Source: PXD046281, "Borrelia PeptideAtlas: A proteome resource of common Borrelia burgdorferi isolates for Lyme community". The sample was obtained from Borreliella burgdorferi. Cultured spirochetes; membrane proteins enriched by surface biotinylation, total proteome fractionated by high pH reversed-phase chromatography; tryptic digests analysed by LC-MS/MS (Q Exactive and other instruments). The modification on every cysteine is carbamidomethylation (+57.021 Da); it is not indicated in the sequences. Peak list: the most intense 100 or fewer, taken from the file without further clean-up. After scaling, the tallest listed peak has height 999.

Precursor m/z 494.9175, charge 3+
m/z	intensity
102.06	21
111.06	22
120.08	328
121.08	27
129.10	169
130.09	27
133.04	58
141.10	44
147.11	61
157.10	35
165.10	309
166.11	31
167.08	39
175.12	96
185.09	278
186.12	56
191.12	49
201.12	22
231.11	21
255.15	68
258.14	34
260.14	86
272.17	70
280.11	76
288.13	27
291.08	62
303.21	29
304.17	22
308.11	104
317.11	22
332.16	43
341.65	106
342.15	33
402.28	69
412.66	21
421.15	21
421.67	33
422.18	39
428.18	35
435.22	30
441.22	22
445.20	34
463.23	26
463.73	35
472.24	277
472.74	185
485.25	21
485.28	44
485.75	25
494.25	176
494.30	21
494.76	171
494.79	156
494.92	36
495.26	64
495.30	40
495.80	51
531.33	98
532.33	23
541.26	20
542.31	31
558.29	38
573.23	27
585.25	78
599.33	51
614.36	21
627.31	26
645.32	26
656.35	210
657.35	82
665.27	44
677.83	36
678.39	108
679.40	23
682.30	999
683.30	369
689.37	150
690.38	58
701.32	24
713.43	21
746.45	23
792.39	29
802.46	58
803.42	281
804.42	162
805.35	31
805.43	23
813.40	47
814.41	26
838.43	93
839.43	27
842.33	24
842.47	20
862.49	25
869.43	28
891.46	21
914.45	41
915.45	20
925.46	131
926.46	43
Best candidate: no confident match
Observed mass: 1481.731 Da